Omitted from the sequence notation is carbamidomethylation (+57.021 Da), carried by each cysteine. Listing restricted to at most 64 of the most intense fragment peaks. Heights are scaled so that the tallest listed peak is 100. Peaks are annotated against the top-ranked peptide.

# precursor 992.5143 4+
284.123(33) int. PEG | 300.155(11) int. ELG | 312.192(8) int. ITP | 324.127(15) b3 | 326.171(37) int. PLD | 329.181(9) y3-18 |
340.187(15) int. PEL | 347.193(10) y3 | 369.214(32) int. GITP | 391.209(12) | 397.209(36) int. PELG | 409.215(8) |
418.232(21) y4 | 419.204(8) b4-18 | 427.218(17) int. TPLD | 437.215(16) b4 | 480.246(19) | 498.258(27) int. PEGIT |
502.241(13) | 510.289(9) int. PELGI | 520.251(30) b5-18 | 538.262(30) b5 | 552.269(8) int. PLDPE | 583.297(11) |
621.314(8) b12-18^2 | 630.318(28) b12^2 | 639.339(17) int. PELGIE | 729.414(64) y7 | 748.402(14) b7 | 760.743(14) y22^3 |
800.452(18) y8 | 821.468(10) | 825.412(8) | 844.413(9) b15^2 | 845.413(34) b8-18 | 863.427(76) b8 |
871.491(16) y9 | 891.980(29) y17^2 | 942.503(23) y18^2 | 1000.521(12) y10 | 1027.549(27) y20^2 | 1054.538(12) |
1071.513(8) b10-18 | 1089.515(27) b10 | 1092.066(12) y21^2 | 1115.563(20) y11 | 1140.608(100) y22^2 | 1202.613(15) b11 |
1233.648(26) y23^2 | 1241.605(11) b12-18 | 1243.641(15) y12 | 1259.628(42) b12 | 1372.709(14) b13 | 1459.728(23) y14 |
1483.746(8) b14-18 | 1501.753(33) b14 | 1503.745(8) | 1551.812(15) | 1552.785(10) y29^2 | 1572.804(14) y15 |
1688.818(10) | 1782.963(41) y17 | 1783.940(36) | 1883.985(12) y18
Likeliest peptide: EHGITPLDPELGIEWPEGITPLLSEKDEAAPTLAEAK (0.99)
Theoretical neutral mass: 3966.0150 Da
Share of listed intensity explained: 88%
Bond coverage: 25 of 36
Residues whose order the peaks leave open: E1-G3, P6-L7, P9-E10, G18-I19, P21-L22, S24-E25, P31-L33, E35-K37

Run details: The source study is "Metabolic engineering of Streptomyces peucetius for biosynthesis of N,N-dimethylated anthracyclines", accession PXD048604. The sample is from Streptomyces peucetius subsp. caesius. Proteolytic enzyme: trypsin. Peptides were fragmented with HCD and the spectra were recorded on Q Exactive HF.